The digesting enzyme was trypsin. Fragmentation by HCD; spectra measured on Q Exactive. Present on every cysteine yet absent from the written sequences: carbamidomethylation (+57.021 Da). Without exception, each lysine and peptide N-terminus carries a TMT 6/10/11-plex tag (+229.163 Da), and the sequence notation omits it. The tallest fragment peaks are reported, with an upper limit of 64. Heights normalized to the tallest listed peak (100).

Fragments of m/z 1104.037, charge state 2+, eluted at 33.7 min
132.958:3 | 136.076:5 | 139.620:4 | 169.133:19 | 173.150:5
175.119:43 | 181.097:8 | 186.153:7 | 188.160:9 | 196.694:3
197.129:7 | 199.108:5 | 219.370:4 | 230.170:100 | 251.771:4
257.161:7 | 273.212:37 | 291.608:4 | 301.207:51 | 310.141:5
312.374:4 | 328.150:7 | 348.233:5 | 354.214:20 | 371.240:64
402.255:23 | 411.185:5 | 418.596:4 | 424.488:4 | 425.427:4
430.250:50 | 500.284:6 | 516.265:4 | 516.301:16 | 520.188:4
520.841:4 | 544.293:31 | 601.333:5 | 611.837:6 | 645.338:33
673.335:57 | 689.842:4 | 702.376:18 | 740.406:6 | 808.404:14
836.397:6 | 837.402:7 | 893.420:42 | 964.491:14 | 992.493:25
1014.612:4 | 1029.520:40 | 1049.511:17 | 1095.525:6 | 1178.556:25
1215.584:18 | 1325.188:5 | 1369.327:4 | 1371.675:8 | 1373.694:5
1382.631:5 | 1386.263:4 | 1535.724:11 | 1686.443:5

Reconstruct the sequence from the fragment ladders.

Neutral mass 2206.059 Da (precursor m/z 1104.037, 2+).

y series from the C-terminal end, starting value H2O + H+ (19.018):
y1 175.119: +156.101 = R
y3 371.240: +196.121 = perhaps P + V (order unknown)
y4 500.284: +129.044 = E
y5 601.333: +101.049 = T
y6 702.376: +101.043 = T
y? 1029.520: +327.144 = a gap, not read here
y? 1215.584: +186.064 = perhaps W, or A + D, or E + G (order unknown)
y? 1371.675: +156.091 = perhaps R, or G + V (order unknown)
Final y -> MH+: 835.39 = a gap, not read here

The b ions, taken from the N-terminus, build up from a proton (1.007):
b1 301.207: +300.200 = A with the terminal +229.16
b2 430.250: +129.043 = E
b3 544.293: +114.043 = N
b4 673.335: +129.042 = E
b5 836.397: +163.062 = Y
b6 893.420: +57.023 = G
b7 992.493: +99.073 = V
b8 1049.511: +57.018 = G
b9 1178.556: +129.045 = E

Reading, N- to C-terminus: AENEYGVGE[gap 327.144]TTE[gap 196.121]R (unresolved stretches are given as masses).

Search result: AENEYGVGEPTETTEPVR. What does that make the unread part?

Gap 327.144 -> PTE (327.143)
Gap 196.121 -> PV (196.121)
Calculated mass 2206.059 Da; observed 2206.059 Da.

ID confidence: 99%
Assigned peaks: 136.076 = immonium Y, 169.133 = int. PV-CO, 175.119 = y1, 181.097 = int. PT-H2O, 197.129 = int. PV, 199.108 = int. PT, 230.170 = intact tag, 257.161 = y2-NH3, 273.212 = a1, 301.207 = b1, 310.141 = int. EPT-H2O, 328.150 = int. EPT, 354.214 = y3-NH3, 371.240 = y3, 402.255 = a2, 430.250 = b2, 500.284 = y4, 516.301 = a3, 544.293 = b3, 601.333 = y5, 645.338 = a4, 673.335 = b4, 702.376 = y6, 808.404 = a5, 836.397 = b5, 893.420 = b6, 964.491 = a7, 992.493 = b7, 1029.520 = y9, 1049.511 = b8, 1095.525 = prec-NH3^2, 1178.556 = b9, 1215.584 = y11, 1371.675 = y13